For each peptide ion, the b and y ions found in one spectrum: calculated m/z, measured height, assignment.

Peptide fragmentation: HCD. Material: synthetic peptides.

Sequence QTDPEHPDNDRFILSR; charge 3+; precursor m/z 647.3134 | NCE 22
- 175.119=8 = y_1+
- 230.114=22 = b_2+
- 345.140=21 = b_3+
- 375.235=4 = y_3+
- 396.248=11 = y_6++
- 510.783=19 = y_8++
- 616.823=60 = y_10++
- 685.352=22 = y_11++
- 708.295=7 = b_6+
- 798.400=100 = y_13++
- 855.913=45 = y_14++
- 883.411=5 = b_15++
- 906.437=8 = y_15++

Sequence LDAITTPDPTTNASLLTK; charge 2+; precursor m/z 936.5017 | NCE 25
- 147.113=1 = y_1+
- 229.118=4 = b_2+
- 248.160=4 = y_2+
- 300.155=30 = b_3+
- 361.245=3 = y_3+
- 413.239=8 = b_4+
- 474.329=2 = y_4+
- 514.287=7 = b_5+
- 523.298=3 = y_10++
- 615.335=12 = b_6+
- 629.338=16 = y_12++
- 632.398=2 = y_6+
- 679.862=9 = y_13++
- 730.386=3 = y_14++
- 746.441=1 = y_7+
- 786.928=3 = y_15++
- 822.446=2 = y_16++
- 847.488=2 = y_8+
- 1045.589=22 = y_10+
- 1160.616=3 = y_11+
- 1257.668=100 = y_12+
- 1358.716=19 = y_13+
- 1459.764=28 = y_14+
- 1572.848=1 = y_15+

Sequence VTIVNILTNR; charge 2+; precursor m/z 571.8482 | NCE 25
- 175.119=3 = y_1+
- 201.123=28 = b_2+
- 289.162=6 = y_2+
- 314.207=17 = b_3+
- 365.714=1 = y_6++
- 390.210=23 = y_3+
- 413.276=13 = b_4+
- 415.248=4 = y_7++
- 471.790=14 = y_8++
- 503.294=49 = y_4+
- 522.314=7 = y_9++
- 527.319=7 = b_5+
- 616.378=21 = y_5+
- 640.403=8 = b_6+
- 730.421=100 = y_6+
- 753.487=3 = b_7+
- 829.489=82 = y_7+
- 942.573=48 = y_8+
- 1043.621=11 = y_9+

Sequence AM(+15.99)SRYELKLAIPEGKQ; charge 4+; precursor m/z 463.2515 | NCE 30
- 147.076=7 = y_1+
- 219.080=4 = b_2+
- 231.610=1 = b_4++
- 275.171=5 = y_2+
- 279.648=100 = y_5++
- 306.112=1 = b_3+
- 332.193=24 = y_3+
- 336.190=1 = y_6++
- 370.199=1 = b_9+++
- 377.663=2 = b_6++
- 393.878=3 = b_10+++
- 431.573=1 = b_11+++
- 434.205=1 = b_7++
- 461.235=19 = y_4+
- 498.253=7 = b_8++
- 544.642=2 = y_14+++
- 554.795=18 = b_9++
- 558.288=70 = y_5+
- 590.313=41 = b_10++
- 593.654=1 = y_15+++
- 646.855=6 = b_11++
- 671.372=1 = y_6+
- 742.409=1 = y_7+
- 754.319=8 = b_6+
- 855.493=1 = y_8+
- 867.403=16 = b_7+
- 995.498=4 = b_8+
- 1108.582=1 = b_9+

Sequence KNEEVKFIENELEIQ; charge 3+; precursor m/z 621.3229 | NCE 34
- 147.076=100 = y_1+
- 260.160=25 = y_2+
- 372.188=4 = b_3+
- 494.777=2 = b_8++
- 501.230=5 = b_4+
- 559.298=2 = b_9++
- 600.299=20 = b_5+
- 616.320=6 = b_10++
- 680.841=17 = b_11++
- 728.394=10 = b_6+
- 737.383=14 = b_12++
- 745.373=4 = y_6+
- 801.904=11 = b_13++
- 858.446=2 = b_14++
- 875.462=6 = b_7+
- 987.499=1 = y_8+
- 988.546=6 = b_8+
- 1117.589=6 = b_9+
- 1231.632=2 = b_10+
- 1360.674=2 = b_11+
- 1602.801=1 = b_13+

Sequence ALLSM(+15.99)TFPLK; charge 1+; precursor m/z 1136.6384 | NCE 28
- 357.250=100 = y_3+
- 504.318=63 = y_4+
- 605.366=39 = y_5+
- 633.328=17 = b_6+
- 752.401=21 = y_6+
- 780.396=33 = b_7+
- 990.533=13 = b_9+

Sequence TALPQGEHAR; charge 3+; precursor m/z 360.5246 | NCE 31
- 173.092=37 = b_2+
- 175.119=10 = y_1+
- 192.111=3 = y_3++
- 246.156=6 = y_2+
- 285.143=1 = y_5++
- 286.176=2 = b_3+
- 349.172=4 = y_6++
- 383.215=12 = y_3+
- 397.699=100 = y_7++
- 454.241=4 = y_8++
- 512.258=4 = y_4+
- 569.279=60 = y_5+
- 697.338=41 = y_6+
- 794.390=16 = y_7+

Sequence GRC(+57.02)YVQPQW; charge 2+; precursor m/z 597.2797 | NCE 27
- 205.097=11 = y_1+
- 214.130=1 = b_2+
- 318.650=1 = b_5++
- 333.156=4 = y_2+
- 374.160=2 = b_3+
- 382.679=5 = b_6++
- 430.208=39 = y_3+
- 431.205=12 = b_7++
- 495.235=7 = b_8++
- 537.224=3 = b_4+
- 558.267=2 = y_4+
- 636.292=17 = b_5+
- 764.351=100 = b_6+
- 861.404=2 = b_7+
- 989.462=25 = b_8+

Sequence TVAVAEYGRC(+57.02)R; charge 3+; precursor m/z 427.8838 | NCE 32
- 175.119=3 = y_1+
- 201.123=11 = b_2+
- 246.129=1 = y_3++
- 272.160=2 = b_3+
- 274.640=1 = y_4++
- 335.150=1 = y_2+
- 356.171=10 = y_5++
- 420.693=2 = y_6++
- 456.211=14 = y_7++
- 505.745=16 = y_8++
- 541.264=100 = y_9++
- 548.272=1 = y_4+
- 590.798=5 = y_10++
- 711.336=1 = y_5+
- 840.378=1 = y_6+
- 911.415=2 = y_7+

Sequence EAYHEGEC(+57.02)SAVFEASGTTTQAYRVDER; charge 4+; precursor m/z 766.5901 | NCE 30
- 175.119=9 = y_1+
- 201.087=1 = b_2+
- 304.162=63 = y_2+
- 488.677=1 = b_8++
- 501.209=3 = b_4+
- 532.193=7 = b_9++
- 567.711=13 = b_10++
- 617.246=6 = b_11++
- 619.810=7 = y_10++
- 630.252=6 = b_5+
- 670.334=10 = y_11++
- 687.273=3 = b_6+
- 690.780=5 = b_12++
- 698.844=36 = y_12++
- 742.360=62 = y_13++
- 777.879=98 = y_14++
- 816.316=8 = b_7+
- 842.400=60 = y_15++
- 849.368=14 = b_23+++
- 915.935=100 = y_16++
- 965.469=28 = y_17++
- 976.346=5 = b_8+
- 1000.987=4 = y_18++
- 1044.503=5 = y_19++
- 1063.379=3 = b_9+
- 1134.416=30 = b_10+
- 1233.484=26 = b_11+
- 1273.548=2 = b_23++

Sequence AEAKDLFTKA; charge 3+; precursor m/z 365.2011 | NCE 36
- 201.087=44 = b_2+
- 218.150=100 = y_2+
- 272.124=25 = b_3+
- 319.198=64 = y_3+
- 411.740=7 = y_7++
- 466.266=25 = y_4+
- 515.246=19 = b_5+
- 579.350=8 = y_5+
- 628.330=4 = b_6+
- 694.377=14 = y_6+
- 822.472=3 = y_7+

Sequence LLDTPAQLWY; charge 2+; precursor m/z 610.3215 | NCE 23
- 182.081=65 = y_1+
- 227.175=15 = b_2+
- 342.202=8 = b_3+
- 368.160=46 = y_2+
- 443.250=25 = b_4+
- 481.245=12 = y_3+
- 609.303=4 = y_4+
- 611.340=4 = b_6+
- 680.340=2 = y_5+
- 739.398=31 = b_7+
- 777.393=33 = y_6+
- 852.483=100 = b_8+
- 878.441=7 = y_7+
- 993.468=3 = y_8+
- 1038.562=49 = b_9+

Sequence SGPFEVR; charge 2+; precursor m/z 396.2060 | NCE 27
- 145.061=7 = b_2+
- 175.119=3 = y_1+
- 242.114=2 = b_3+
- 274.187=12 = y_2+
- 275.653=1 = y_4++
- 324.179=100 = y_5++
- 352.690=8 = y_6++
- 389.182=1 = b_4+
- 403.230=19 = y_3+
- 518.225=1 = b_5+
- 550.298=39 = y_4+
- 647.351=17 = y_5+
- 704.373=3 = y_6+

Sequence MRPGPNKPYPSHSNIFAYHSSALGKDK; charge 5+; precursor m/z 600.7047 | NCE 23
- 147.113=21 = y_1+
- 262.140=6 = y_2+
- 288.149=29 = b_2+
- 391.211=27 = b_7++
- 403.224=12 = y_8++
- 454.896=21 = b_12+++
- 471.754=12 = y_9++
- 483.907=28 = b_13+++
- 521.269=9 = b_9++
- 521.921=26 = b_14+++
- 546.614=11 = y_15+++
- 559.616=19 = b_15+++
- 588.804=13 = y_11++
- 592.301=78 = y_16+++
- 631.377=10 = y_6+
- 632.318=17 = b_17+++
- 653.319=33 = b_6+
- 653.662=24 = y_18+++
- 662.338=47 = y_12++
- 681.840=25 = b_12++
- 718.880=41 = y_13++
- 740.367=100 = y_20+++
- 775.902=16 = y_14++
- 781.414=20 = b_7+
- 805.441=24 = y_8+
- 819.418=19 = y_15++
- 979.990=12 = y_18++